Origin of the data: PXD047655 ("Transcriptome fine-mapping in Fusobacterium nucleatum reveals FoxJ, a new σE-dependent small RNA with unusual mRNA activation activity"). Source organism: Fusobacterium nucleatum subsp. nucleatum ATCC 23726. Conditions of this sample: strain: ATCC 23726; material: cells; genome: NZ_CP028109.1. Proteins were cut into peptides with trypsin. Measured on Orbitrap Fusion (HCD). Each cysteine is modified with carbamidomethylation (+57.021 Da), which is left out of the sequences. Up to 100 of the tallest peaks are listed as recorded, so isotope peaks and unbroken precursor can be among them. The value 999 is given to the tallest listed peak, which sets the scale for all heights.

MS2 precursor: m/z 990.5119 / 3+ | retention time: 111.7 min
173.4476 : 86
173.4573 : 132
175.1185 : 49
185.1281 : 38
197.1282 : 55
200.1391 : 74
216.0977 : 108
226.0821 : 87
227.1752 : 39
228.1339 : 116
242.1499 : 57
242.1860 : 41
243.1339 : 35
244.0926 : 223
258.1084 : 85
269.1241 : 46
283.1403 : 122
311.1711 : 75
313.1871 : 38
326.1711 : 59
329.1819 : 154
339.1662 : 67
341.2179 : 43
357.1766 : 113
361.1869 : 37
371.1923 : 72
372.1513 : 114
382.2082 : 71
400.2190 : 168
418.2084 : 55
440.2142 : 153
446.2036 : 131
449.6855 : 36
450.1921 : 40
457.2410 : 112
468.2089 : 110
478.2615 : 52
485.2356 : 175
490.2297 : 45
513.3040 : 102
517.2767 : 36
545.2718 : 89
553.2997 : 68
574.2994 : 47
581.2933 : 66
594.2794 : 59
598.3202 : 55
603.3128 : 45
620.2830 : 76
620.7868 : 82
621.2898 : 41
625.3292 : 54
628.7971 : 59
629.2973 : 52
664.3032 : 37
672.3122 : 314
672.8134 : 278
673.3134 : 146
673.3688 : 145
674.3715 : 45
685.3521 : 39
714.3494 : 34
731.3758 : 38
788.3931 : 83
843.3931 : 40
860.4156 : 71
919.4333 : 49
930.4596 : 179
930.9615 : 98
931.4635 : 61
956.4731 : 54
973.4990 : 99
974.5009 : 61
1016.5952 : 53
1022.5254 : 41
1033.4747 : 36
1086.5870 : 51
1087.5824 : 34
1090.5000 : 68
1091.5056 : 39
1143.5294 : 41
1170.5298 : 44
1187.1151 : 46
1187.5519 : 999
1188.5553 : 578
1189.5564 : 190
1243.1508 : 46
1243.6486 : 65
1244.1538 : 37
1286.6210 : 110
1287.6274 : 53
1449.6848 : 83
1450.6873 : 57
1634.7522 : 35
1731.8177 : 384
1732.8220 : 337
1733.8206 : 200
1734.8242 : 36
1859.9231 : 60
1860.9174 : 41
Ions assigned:
| m/z | ion |
|---|---|
| 175.12 | y1 +R |
| 478.26 | y4 +TTT |
| 625.33 | y5 +F |
| 788.39 | y6 +Y |
| 919.43 | y7 +M |
| 1033.47 | y8 +N |
| 1090.50 | y9 +G |
| 1187.55 | y10 +P |
| 594.28 | y10^2 |
| 1286.62 | y11 +V |
| 1449.68 | y12 +Y |
| 1634.75 | y14 +GQ |
| 1731.82 | y15 +P |
| 1859.92 | y16 +K |
| 930.46 | y16^2 |
| 1022.53 | y18^2 +AI |
| 1243.15 | y22^2 |
| 258.11 | b3 +GAE |
| 372.15 | b4 +N |
| 485.24 | b5 +I |
| 598.32 | b6 +L |
| 685.35 | b7 +S |
| 1170.53 | y10-17 |
| 468.21 | b5-17 |
| 581.29 | b6-17 |
| 457.24 | a5 |
| 269.12 | int(PGN) |
| 283.14 | int(PGQ) |
| 311.17 | int(LSQ-18) |
| 313.19 | int(QIA) |
| 329.18 | int(LSQ) |
| 339.17 | int(ENI-18) |
| 341.22 | int(NIL) |
| 357.18 | int(ENI) |
| 400.22 | int(SQIA) |
| 446.20 | int(PGQY) |
| 545.27 | int(PGQYV) |
| 930.96 | y16^2+i |
| 931.46 | y16^2+2i |
| 1091.51 | y9+i |
| 1188.56 | y10+i |
| 1189.56 | y10+2i |
| 1243.65 | y22^2+i |
| 1244.15 | y22^2+2i |
| 1287.63 | y11+i |
| 1450.69 | y12+i |
| 1732.82 | y15+i |
| 1733.82 | y15+2i |
| 1734.82 | y15+3i |
| 1860.92 | y16+i |
Candidate sequences:
* GAENILSQIAIKPGQYVPGNMYFTTTR: 99%
Mods: none
Chemical formula: C133H209N35O40S
Precursor mass error: +0.7 ppm
Intensity explained: 61%
Backbone bonds with an ion: 19 of 26
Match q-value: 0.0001
Protein: Tyrosine phenol-lyase (tpl, Q8RHM6)
Location: 104-130
Species: Fusobacterium nucleatum
Observed mass: 2968.514 Da
Order not shown by the fragments: G1-E3, Q8-I9, A10-I11, G14-Q15